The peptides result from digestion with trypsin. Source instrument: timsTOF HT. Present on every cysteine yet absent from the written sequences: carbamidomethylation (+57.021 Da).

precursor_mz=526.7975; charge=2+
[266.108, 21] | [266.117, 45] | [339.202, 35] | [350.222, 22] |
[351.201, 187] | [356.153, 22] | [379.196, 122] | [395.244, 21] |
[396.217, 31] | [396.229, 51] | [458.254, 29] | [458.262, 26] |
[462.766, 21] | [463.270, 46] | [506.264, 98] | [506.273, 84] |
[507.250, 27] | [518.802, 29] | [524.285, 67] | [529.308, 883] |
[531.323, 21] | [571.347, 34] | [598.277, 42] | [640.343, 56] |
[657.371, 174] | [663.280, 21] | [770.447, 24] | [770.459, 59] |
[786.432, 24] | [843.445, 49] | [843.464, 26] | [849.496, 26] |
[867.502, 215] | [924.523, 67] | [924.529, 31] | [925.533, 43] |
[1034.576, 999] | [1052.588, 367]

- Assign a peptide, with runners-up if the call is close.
  QGPLQPVASR
P(correct): 0.99

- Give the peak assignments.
  529.308 is y5; 1052.588 is parent; 867.502 is y8; 657.371 is y6; 379.196 is b4-NH3; 506.273 is b5-H2O; 524.285 is b5; 640.343 is y6-NH3; 396.229 is b4; 266.117 is b3-NH3; 339.202 is internal PLQ; 924.529 is y9; 507.250 is b5-NH3; 849.496 is y8-H2O; 770.447 is y7; 462.766 is y9++

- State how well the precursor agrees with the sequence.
  Theoretical m/z = 526.7960, thus error = +2.9 ppm.

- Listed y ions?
  y5, y6, y7, y8 and y9.

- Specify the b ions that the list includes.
  b4 and b5.

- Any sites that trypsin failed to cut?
  There are none.